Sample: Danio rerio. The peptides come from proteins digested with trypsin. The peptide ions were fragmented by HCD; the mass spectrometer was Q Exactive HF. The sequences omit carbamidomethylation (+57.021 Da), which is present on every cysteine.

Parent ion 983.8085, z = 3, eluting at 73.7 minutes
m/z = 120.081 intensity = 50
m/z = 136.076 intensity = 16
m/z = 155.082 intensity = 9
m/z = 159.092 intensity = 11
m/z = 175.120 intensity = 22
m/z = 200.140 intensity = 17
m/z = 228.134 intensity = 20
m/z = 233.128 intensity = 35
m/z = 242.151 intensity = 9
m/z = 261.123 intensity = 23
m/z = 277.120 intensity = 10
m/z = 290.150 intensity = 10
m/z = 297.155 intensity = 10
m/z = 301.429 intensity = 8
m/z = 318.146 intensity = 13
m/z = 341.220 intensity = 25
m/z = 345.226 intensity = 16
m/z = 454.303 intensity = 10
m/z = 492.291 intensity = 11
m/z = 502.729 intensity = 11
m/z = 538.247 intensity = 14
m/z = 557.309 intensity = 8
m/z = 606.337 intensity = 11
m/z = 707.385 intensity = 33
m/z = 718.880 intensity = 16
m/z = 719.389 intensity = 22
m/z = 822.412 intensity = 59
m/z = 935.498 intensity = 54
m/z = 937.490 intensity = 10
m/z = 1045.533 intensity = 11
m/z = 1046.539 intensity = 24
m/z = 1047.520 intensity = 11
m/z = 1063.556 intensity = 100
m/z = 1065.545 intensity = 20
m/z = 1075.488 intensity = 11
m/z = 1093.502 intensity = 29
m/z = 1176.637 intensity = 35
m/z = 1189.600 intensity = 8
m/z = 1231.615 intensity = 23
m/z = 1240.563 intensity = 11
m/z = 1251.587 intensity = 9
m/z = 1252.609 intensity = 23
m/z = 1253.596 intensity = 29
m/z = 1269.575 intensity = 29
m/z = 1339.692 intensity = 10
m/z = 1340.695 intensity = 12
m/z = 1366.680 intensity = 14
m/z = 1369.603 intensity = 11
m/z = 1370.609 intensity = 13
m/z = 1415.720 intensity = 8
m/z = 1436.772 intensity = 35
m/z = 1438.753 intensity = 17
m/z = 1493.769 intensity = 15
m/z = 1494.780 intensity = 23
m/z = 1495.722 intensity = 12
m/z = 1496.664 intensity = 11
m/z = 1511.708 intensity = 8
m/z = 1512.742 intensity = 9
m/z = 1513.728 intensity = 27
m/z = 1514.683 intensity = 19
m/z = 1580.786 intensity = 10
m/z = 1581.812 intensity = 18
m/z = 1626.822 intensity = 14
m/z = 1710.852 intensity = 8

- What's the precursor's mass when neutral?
  The calculation (m/z − 1.00728) × 3 returns 2948.404 Da.

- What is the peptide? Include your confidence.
  LPAQFGSSM(ox)SAFESGPYIQLDTNFGLR (confident)

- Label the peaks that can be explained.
  1063.556 [y9]; 822.412 [y7]; 935.498 [y8]; 120.081 [immonium F]; 233.128 [PY-CO internal]; 1176.637 [y10]; 1436.772 [y12]; 707.385 [y6]; 1093.502 [b11]; 1046.539 [y9-NH3]; 1494.780 [y13 isotope]; 261.123 [PY internal]; 175.120 [y1]; 718.880 [y12++]; 345.226 [y3]; 136.076 [immonium Y]; 1493.769 [y13]; 318.146 [GPY internal]; 1370.609 [b13 isotope]; 1340.695 [y11 isotope]; 1240.563 [b12]; 1045.533 [y9-H2O]; 606.337 [y5]; 1075.488 [b11-H2O]; 492.291 [y4]; 1496.664 [b15-NH3]; 1369.603 [b13]; 1580.786 [y14]; 1339.692 [y11]; 297.155 [PAQ internal]; 277.120 [FE internal]; 155.082 [GP internal]; 242.151 [IQ internal]; 557.309 [b5]